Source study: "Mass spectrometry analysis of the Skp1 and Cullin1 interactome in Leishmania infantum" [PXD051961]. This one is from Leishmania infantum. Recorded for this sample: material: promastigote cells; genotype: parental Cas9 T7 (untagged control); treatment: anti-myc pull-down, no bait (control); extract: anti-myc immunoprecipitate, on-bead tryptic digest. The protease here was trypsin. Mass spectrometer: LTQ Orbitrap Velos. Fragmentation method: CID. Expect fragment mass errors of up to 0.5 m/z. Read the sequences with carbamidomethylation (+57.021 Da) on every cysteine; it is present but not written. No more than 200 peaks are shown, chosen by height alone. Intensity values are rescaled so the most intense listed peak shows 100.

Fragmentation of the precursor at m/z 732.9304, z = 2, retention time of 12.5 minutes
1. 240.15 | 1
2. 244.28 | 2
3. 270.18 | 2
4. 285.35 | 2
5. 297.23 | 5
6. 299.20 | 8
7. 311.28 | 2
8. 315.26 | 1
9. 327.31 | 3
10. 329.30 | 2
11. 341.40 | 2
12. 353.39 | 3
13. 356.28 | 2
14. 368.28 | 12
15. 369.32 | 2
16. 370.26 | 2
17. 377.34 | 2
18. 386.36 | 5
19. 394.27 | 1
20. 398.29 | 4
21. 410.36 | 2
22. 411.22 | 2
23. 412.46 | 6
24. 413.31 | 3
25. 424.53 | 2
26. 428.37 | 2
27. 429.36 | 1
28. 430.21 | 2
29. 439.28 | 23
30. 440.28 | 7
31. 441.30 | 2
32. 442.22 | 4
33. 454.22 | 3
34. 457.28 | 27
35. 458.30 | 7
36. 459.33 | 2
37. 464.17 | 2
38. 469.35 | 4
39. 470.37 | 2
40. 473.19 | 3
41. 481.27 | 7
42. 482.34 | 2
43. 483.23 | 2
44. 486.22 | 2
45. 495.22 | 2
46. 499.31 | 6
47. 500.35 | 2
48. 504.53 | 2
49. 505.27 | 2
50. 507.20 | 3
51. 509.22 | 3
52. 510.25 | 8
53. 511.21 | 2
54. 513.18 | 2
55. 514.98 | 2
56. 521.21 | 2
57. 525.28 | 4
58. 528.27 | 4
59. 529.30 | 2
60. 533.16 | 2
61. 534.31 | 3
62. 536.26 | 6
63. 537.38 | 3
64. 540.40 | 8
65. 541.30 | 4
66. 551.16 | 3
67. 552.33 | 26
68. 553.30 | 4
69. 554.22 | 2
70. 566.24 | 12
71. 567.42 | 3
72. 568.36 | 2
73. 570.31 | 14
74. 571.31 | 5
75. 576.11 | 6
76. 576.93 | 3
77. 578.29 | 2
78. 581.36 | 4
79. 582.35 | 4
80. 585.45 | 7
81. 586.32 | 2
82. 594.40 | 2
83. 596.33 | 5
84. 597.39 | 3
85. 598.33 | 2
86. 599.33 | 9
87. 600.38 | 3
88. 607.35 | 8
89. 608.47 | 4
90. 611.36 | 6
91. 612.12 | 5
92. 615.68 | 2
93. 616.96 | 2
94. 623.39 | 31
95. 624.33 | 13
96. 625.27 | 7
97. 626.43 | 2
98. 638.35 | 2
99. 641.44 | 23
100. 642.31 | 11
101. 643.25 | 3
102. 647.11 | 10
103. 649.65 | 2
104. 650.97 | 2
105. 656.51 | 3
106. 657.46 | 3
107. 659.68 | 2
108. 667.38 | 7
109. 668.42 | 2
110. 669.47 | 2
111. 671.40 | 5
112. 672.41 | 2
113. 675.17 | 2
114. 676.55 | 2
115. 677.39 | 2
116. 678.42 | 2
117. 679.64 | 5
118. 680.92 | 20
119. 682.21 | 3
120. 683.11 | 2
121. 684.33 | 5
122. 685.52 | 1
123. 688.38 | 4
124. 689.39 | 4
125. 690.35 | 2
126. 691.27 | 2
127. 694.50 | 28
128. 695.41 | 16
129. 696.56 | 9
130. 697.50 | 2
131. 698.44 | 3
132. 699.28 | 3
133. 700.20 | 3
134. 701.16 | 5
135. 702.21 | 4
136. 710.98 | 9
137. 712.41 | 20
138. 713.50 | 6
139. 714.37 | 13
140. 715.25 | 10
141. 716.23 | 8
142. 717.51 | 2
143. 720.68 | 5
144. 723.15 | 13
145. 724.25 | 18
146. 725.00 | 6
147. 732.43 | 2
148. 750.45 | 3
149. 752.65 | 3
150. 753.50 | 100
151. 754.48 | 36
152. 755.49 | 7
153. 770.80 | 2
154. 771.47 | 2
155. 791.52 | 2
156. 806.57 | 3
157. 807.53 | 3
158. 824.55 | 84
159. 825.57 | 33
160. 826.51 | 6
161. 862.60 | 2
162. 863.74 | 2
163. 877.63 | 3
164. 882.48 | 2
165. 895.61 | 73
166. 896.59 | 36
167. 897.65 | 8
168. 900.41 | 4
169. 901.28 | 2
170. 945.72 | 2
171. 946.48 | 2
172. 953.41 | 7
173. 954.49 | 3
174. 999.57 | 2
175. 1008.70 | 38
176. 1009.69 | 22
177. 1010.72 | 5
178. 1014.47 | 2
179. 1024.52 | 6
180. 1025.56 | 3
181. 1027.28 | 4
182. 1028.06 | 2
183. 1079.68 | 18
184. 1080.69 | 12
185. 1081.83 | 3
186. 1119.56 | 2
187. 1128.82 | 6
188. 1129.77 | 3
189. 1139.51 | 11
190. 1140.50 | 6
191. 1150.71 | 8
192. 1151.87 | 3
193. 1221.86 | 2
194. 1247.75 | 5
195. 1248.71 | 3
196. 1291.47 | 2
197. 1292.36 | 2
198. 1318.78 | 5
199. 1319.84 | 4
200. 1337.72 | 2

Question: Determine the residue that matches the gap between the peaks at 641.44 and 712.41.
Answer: The observed gap, 70.97, agrees with the residue mass of alanine (A), 71.04.

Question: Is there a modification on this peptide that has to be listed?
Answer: None to report.

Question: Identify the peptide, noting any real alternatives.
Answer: TAAAAALAAPAKPAAAK (high)

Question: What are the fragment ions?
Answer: b4-18 = 297.23, b5-18 = 368.28, b5-18 iso1 = 369.32, b6-18 or y5-18 = 439.28, b6 or y5 = 457.28, y12^2 = 540.40, b7-18 = 552.33, b7-18 iso1 = 553.30, b7 = 570.31, b7 iso1 = 571.31, y6 = 585.45, y6 iso1 = 586.32, b8-18 = 623.39, b8-18 iso1 = 624.33, b8 = 641.44, b8 iso1 = 642.31, y15^2 = 647.11, y7 = 656.51, b9-18 = 694.50, b9-18 iso1 = 695.41, b9 = 712.41, b9 iso1 = 713.50, precursor-18^2 = 724.25, y8 = 753.50, y8 iso1 = 754.48, y9 = 824.55, y9 iso1 = 825.57, y10 = 895.61, y10 iso1 = 896.59, y11 = 1008.70, y11 iso1 = 1009.69, y12 = 1079.68, y12 iso1 = 1080.69, y13 = 1150.71, y13 iso1 = 1151.87, b15 = 1247.75, b15 iso1 = 1248.71, b16 = 1318.78, b16 iso1 = 1319.84

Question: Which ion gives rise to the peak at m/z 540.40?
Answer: m/z 540.40 represents y12^2, namely the last 12 residues (ALAAPAKPAAAK), charge 2+.

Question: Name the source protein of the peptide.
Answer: Dihydrolipoamide acetyltransferase component of pyruvate dehydrogenase complex (LINF_360034400, A0A6L0XS81), residues 204 to 220.

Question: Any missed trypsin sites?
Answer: No, none.

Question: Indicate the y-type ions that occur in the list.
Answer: y6, y7, y8, y9, y10, y11, y12, y13 and y15.